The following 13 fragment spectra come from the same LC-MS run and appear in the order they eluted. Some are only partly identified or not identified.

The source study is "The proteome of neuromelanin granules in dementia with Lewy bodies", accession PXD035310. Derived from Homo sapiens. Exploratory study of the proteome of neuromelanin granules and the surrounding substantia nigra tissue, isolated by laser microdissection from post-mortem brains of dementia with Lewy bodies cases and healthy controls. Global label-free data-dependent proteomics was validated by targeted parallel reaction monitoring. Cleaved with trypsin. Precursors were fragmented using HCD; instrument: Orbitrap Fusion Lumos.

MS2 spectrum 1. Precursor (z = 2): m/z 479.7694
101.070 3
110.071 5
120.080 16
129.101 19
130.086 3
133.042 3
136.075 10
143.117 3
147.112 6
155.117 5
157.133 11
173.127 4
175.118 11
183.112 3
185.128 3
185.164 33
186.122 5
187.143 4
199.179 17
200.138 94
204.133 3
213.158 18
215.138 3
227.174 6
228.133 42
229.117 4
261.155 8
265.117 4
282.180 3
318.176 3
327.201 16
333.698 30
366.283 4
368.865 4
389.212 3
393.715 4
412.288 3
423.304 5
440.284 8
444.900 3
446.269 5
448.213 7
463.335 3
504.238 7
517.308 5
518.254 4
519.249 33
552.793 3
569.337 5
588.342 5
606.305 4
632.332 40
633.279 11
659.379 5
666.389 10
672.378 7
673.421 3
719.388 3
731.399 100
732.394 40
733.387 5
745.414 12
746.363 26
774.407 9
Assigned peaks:
mz,ion
731.399,y7
200.138,a2
228.133,b2
632.332,y6
185.164,IV-28 internal
519.249,y5
213.158,IV internal
327.201,b3
175.118,y1
157.133,IA-28 internal
440.284,b4
448.213,y4
185.128,IA internal
412.288,a4
Candidate: (+57.02)-GIVIATGDR, 70%

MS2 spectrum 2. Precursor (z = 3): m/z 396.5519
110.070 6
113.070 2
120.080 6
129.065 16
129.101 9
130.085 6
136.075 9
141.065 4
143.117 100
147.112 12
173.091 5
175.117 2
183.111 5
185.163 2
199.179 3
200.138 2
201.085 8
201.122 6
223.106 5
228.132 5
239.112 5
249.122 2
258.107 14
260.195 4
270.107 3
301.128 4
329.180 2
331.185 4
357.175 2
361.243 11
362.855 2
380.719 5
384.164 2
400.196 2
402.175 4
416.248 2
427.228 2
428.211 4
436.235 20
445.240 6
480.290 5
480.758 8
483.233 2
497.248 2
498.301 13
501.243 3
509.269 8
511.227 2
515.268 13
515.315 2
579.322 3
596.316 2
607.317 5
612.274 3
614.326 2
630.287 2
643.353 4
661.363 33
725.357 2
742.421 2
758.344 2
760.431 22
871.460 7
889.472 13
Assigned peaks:
mz,ion
143.117,a1
661.363,y5
760.431,y6
436.235,y7-18(2+)
129.065,GA internal
258.107,GAE internal
498.301,y4
889.472,y7
147.112,y1
361.243,y3
136.075,immonium Y
129.101,y1-18
201.085,AE internal
480.758,y8(2+)
509.269,y9(2+)
871.460,y7-18
445.240,y7(2+)
110.070,immonium H
130.085,y1-17
380.719,y6(2+)
480.290,y4-18
239.112,HT internal
228.132,b2
173.091,AE-28 internal
331.185,y5(2+)
643.353,y5-18
402.175,YHT internal
428.211,b4
260.195,y2
301.128,YH internal
501.243,VYHT internal
400.196,VYH internal
384.164,YHT-18 internal
200.138,a2
357.175,GAEV internal
742.421,y6-18
Candidate: (+57.02)-LGAEVYHTLK, 75%

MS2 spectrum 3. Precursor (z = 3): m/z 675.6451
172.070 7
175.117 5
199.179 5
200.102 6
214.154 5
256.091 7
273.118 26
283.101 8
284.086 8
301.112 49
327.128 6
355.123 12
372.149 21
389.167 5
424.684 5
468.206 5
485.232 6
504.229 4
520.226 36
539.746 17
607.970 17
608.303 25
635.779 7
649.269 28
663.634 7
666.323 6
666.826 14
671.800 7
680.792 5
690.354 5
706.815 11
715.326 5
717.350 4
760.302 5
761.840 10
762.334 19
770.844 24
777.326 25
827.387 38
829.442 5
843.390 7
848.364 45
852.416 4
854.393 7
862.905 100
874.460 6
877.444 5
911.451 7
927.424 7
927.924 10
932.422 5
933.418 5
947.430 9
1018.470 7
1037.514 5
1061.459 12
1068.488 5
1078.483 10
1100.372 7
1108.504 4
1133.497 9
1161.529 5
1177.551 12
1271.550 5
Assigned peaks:
mz,ion
862.905,y16(2+)
301.112,b2
848.364,y7
827.387,y15(2+)
520.226,y4
649.269,y5
273.118,a2
777.326,y6
770.844,y14(2+)
372.149,b3
762.334,y14-17(2+)
539.746,b10(2+)
1177.551,b11
1061.459,b10-17
355.123,b3-17
706.815,y13(2+)
761.840,y14-18(2+)
1078.483,b10
927.924,y17(2+) 13C
947.430,y8
1133.497,y10
284.086,b2-17
283.101,b2-18
172.070,b1
635.779,y11(2+)
854.393,y16-17(2+)
927.424,y17(2+)
1018.470,y9
200.102,QA internal
485.232,b4
666.323,b6-18
424.684,y7(2+)
389.167,y6(2+)
175.117,y1
760.302,y6-17
468.206,b4-17
504.229,b9(2+)
Candidate: (+57.02)-NEAIQAAHDAVAQEGQC(+57.02)R, 50% / NE(+57.02)AIQAAHDAVAQEGQC(+57.02)R, 10%

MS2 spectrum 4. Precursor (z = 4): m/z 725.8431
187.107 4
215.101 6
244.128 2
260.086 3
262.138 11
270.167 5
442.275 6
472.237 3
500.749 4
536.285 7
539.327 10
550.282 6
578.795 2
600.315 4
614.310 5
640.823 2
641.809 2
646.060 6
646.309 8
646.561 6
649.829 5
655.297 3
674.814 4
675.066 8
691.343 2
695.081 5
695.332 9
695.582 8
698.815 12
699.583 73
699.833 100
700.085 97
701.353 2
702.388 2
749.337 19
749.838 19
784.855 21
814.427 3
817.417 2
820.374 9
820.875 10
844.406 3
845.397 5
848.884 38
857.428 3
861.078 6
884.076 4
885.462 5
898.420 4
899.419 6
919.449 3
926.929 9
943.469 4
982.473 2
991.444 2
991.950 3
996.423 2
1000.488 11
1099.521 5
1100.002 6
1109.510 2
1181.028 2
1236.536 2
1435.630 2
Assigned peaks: no ion series assigned
Candidate: unknown

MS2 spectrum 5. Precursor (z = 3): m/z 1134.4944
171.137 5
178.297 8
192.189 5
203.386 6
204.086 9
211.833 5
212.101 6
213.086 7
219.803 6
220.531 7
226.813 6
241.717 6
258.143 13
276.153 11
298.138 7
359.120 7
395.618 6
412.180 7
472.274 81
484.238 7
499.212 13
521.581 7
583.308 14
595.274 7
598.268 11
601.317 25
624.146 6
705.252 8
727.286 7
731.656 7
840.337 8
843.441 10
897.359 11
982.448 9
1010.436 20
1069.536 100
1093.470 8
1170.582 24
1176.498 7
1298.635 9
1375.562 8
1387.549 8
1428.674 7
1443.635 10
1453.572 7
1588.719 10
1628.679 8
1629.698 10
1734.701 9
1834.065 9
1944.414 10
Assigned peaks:
mz,ion
1069.536,y9
472.274,y4
601.317,y5
1170.582,y10
1010.436,b10
583.308,y5-18
499.212,b5
258.143,y2-18
897.359,b9
276.153,y2
598.268,PEELE internal
843.441,y7
1298.635,y11
982.448,a10
1628.679,b16
1093.470,b11-18
840.337,b8
412.180,b4
213.086,PD internal
298.138,PAE internal
212.101,b2
Candidate: (+57.02)-GPAESPDEGITTTEGEGEC(+57.02)EQTPEELEPVEK, 40%

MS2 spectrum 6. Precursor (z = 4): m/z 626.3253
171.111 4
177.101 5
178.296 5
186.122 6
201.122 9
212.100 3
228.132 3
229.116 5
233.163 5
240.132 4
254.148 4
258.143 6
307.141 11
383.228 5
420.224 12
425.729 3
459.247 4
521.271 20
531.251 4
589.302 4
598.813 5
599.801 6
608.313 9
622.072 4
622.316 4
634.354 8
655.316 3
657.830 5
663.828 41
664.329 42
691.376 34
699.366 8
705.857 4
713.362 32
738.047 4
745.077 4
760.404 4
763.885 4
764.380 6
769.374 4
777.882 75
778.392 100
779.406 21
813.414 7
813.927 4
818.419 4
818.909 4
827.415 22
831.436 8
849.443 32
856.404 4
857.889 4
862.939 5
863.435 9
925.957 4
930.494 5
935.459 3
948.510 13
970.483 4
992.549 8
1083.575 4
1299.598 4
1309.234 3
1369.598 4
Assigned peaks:
mz,ion
777.882,b12(2+)
664.329,b10(2+) 13C
663.828,b10(2+)
691.376,y6
849.443,y8
713.362,b11(2+)
827.415,b13(2+)
521.271,y4
948.510,y9
420.224,b3
307.141,y2
863.435,b14(2+) 13C
201.122,LD-28 internal
634.354,y5
831.436,y8-18
599.801,b9(2+)
186.122,b1
258.143,VAS internal
229.116,LD internal
862.939,b14(2+)
930.494,y9-18
769.374,b12-17(2+)
925.957,b16-18(2+)
240.132,b2-17
171.111,VA internal
818.419,b13-18(2+)
970.483,b7
818.909,b13-17(2+)
1083.575,b8
760.404,y7-18
655.316,b10-17(2+)
228.132,QV internal
Candidate: (+57.02)-KAYWQVHLDQVEVASGLTLC(+57.02)K, 70% / K(+57.02)AYWQVHLDQVEVASGLTLC(+57.02)K, 15%
Taxon: Homo sapiens

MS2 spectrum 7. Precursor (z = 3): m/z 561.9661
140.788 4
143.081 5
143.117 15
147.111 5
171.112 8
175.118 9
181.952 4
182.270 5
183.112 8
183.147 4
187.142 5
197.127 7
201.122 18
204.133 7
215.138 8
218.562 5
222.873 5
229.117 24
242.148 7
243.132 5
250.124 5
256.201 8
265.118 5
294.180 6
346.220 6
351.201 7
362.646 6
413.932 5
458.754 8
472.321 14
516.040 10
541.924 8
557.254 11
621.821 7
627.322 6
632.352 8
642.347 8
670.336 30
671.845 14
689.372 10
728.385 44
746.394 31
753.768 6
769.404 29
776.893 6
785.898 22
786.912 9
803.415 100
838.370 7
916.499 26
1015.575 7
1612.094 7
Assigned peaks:
mz,ion
728.385,y11(2+)
229.117,b2
785.898,y12(2+)
201.122,a2
671.845,y10(2+)
204.133,y3(2+)
776.893,y12-18(2+)
294.180,y2
147.111,y1
Candidate: LDLTEKD(+57.02)YEILFK, 15% / LDLTEK(+57.02)DYEILFK, 15% / LDLTEKDYE(+57.02)ILFK, 15% / LDLTE(+57.02)KDYEILFK, 10%

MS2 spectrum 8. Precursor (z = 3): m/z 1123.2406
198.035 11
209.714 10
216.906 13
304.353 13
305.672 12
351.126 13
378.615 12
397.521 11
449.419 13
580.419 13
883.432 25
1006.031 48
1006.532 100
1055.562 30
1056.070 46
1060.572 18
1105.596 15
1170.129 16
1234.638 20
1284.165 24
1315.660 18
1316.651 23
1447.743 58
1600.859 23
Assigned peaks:
mz,ion
1006.532,y18(2+)
1447.743,b27(2+)
1056.070,y19(2+)
1284.165,y23(2+)
1234.638,y22(2+)
1060.572,y9
1170.129,y21(2+)
1105.596,y20(2+)
Candidate: AATTEPTEVEEVVPALEPTETLLSEKEIN(+0.98)AR, 50%

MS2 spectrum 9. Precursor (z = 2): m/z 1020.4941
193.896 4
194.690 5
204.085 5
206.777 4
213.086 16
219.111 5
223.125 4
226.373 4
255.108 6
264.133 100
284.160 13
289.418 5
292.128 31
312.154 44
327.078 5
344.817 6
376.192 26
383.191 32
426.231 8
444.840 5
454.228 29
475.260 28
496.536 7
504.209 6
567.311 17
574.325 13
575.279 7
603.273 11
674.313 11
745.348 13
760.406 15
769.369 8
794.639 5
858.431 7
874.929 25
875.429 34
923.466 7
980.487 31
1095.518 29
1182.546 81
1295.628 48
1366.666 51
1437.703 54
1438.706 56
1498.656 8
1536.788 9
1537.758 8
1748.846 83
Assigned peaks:
mz,ion
264.133,a2
1748.846,y16
1182.546,y10
1438.706,y13 13C
1437.703,y13
1366.666,y12
1295.628,y11
312.154,PDV internal
875.429,y16(2+) 13C
383.191,PDVA internal
980.487,y8
292.128,b2
454.228,PDVAA internal
1095.518,y9
475.260,y4
376.192,y3
874.929,y16(2+)
567.311,PDVAAL internal
213.086,PD internal
760.406,y6
574.325,y5
745.348,b7
674.313,b6
603.273,b5
923.466,y7
858.431,b8
575.279,a5
504.209,b4
Candidate: (+57.02)-AYPDVAALSDGYWVVSNR, 55%

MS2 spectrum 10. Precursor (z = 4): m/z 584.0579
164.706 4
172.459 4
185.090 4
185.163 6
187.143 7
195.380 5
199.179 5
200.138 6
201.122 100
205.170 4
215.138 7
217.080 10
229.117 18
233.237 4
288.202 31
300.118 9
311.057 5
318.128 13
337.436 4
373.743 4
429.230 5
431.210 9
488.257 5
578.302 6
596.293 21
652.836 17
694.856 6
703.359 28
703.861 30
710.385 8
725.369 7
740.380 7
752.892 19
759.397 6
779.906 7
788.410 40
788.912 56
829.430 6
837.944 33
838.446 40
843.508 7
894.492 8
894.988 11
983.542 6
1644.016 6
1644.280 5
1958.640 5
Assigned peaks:
mz,ion
201.122,a2
788.912,y14(2+) 13C
788.410,y14(2+)
838.446,y15(2+) 13C
837.944,y15(2+)
288.202,y2
703.861,y12(2+) 13C
703.359,y12(2+)
596.293,y10(2+)
752.892,y13(2+)
229.117,b2
652.836,y11(2+)
318.128,TDT internal
894.988,y16(2+) 13C
217.080,TD internal
300.118,TDT-18 internal
431.210,ITDT internal
894.492,y16(2+)
710.385,y5
187.143,IT-28 internal
215.138,IT internal
740.380,b7-18
829.430,b8
429.230,DTLV internal
488.257,y8(2+)
Candidate: DITDTLVAVTISEGAHH(+57.02)LDLR, 55% / DITDTLVAVTISEGAHHLD(+57.02)LR, 15% / DITDTLVAVTISEGAH(+57.02)HLDLR, 5%

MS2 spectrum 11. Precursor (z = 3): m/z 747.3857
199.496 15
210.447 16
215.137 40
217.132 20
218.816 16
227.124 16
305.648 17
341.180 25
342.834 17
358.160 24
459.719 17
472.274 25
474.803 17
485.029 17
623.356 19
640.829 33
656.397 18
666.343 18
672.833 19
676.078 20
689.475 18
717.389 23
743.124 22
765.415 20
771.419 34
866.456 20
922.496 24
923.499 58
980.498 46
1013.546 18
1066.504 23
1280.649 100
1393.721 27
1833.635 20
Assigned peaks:
mz,ion
980.498,y8
771.419,b7
472.274,b4
341.180,b3-18
866.456,y7
765.415,y6
666.343,y5
656.397,b6
Candidate: (+57.02)-TTVLLADINDFNTVNEIYK, 35%

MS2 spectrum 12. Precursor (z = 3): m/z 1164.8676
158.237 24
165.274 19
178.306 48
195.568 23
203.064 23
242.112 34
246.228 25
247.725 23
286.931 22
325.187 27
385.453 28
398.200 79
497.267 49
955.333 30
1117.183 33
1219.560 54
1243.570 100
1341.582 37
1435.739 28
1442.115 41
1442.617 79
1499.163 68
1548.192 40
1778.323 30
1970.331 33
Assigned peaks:
mz,ion
1243.570,y10
398.200,b4
1442.617,y24(2+) 13C
497.267,b5
1442.115,y24(2+)
1548.192,y26(2+)
242.112,b2
325.187,IPN internal
Candidate: (+57.02)-SPGVVISDDEPGYDLDLFC(+57.02)IPNHYAEDLER, 30%

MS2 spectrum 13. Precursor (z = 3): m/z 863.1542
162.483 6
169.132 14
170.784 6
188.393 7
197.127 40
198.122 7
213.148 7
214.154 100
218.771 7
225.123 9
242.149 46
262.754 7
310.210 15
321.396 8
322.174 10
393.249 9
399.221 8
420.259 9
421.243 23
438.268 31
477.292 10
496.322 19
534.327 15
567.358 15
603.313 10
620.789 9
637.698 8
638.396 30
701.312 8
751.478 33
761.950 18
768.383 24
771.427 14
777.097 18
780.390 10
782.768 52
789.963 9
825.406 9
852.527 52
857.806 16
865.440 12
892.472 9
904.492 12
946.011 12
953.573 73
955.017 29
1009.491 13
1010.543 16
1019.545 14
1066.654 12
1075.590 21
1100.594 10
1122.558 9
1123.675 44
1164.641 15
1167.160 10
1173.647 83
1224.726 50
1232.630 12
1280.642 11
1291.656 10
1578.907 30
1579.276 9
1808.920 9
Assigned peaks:
mz,ion
214.154,a2
1173.647,y23(2+)
953.573,y9
852.527,y8
782.768,y23(3+)
1224.726,y12
242.149,b2
1123.675,y11
197.127,PV internal
751.478,y7
438.268,b4
638.396,y6
1578.907,y16
955.017,y19(2+)
421.243,b4-17
1075.590,y21(2+)
496.322,y4
1010.543,y20-17(2+)
1164.641,y23-18(2+)
310.210,IPV internal
534.327,b5-17
567.358,y5
169.132,PV-28 internal
1232.630,b12-18
946.011,y19-18(2+)
904.492,y18(2+)
1066.654,y10
477.292,y9(2+)
322.174,b3-17
420.259,b4-18
789.963,y16(2+)
225.123,b2-17
399.221,PSLT internal
Candidate: QIPVLQTNN(+0.98)GPSLTGLTTIAAHLVK, 85% / QIPVLQTN(+0.98)NGPSLTGLTTIAAHLVK, 10%
Monoisotopic mass: 2586.4381 Da | Precursor mass error: +1.0 ppm | Taxon: Homo sapiens